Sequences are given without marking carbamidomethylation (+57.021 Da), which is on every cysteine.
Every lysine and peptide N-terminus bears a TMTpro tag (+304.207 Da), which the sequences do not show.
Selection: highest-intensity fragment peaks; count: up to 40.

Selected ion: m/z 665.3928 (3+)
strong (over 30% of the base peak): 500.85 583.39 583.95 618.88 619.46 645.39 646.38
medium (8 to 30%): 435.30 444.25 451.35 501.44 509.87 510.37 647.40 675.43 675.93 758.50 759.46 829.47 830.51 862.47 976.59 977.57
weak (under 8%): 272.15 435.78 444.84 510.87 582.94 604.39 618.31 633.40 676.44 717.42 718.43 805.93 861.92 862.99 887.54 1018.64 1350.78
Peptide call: DALLTSLFALPYLPR
ID confidence: secure, 99%
Monoisotopic mass: 1993.1573 Da; Intensity explained: 50%; Bonds covered: 8 of 14; Observed mass: 1993.157 Da; Stretches of unproven order: D1-L3, T5-L7, P11-Y12, P14-R15
What each peak is: 272.15 (y2), 645.39 (y5), 758.50 (y6), 829.47 (y7), 976.59 (y8), 604.39 (b3), 717.42 (b4), 1018.64 (b7), 509.87 (b7++), 583.39 (b8++), 618.88 (b9++), 675.43 (b10++), 805.93 (b12++), 862.47 (b13++), 887.54 (b6-H2O), 500.85 (b7-H2O++), 718.43 (b4 iso1), 759.46 (y6 iso1)

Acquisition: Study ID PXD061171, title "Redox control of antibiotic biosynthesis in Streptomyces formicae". Material from Streptomyces formicae was analysed. Recorded for this sample: material: whole-cell biomass; medium: SFM agar; time: 5 days growth. Proteins were subjected to digestion with trypsin. How were the spectra acquired? On Orbitrap Eclipse, using CID. MS2 resolution: low (0.5 m/z tolerance).